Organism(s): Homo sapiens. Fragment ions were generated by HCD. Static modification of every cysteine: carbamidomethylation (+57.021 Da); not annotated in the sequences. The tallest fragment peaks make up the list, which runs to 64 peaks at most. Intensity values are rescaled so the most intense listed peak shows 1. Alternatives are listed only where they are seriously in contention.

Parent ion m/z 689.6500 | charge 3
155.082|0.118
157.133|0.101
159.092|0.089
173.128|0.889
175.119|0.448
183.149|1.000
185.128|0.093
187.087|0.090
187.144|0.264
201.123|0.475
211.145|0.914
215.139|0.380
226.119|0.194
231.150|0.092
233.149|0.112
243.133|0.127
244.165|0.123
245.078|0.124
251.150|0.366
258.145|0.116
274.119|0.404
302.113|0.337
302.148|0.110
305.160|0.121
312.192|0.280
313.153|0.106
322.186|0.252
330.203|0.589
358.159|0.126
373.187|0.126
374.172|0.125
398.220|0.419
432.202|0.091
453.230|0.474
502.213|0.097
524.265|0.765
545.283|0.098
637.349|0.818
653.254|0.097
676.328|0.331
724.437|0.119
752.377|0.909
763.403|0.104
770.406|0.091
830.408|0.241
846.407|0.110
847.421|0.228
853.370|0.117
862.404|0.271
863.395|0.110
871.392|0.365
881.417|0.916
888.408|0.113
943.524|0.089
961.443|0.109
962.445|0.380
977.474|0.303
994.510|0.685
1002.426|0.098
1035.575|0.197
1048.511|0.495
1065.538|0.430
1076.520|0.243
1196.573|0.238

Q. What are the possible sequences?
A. SIGEDGPSQMALEDLAMFR
P(correct): 90%

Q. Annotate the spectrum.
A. 155.082 = int(GP) | 157.133 = int(AL-28) | 173.128 = a2 | 175.119 = y1 | 185.128 = int(AL) | 201.123 = b2 | 215.139 = int(LE-28) | 243.133 = int(LE) | 245.078 = int(ED) | 258.145 = b3 | 305.160 = y2-17 | 313.153 = int(PSQ) | 322.186 = y2 | 358.159 = int(LED) | 432.202 = y7-18(2+) | 453.230 = y3 | 502.213 = b5 | 524.265 = y4 | 637.349 = y5 | 752.377 = y6 | 853.370 = b9-18 | 881.417 = y7 | 977.474 = y8-17 | 994.510 = y8 | 1002.426 = b10 | 1048.511 = y9-17 | 1065.538 = y9 | 1196.573 = y10

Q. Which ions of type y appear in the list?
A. y1, y2, y3, y4, y5, y6, y7, y8, y9 and y10.

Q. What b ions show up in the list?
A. b2, b3, b5 and b10.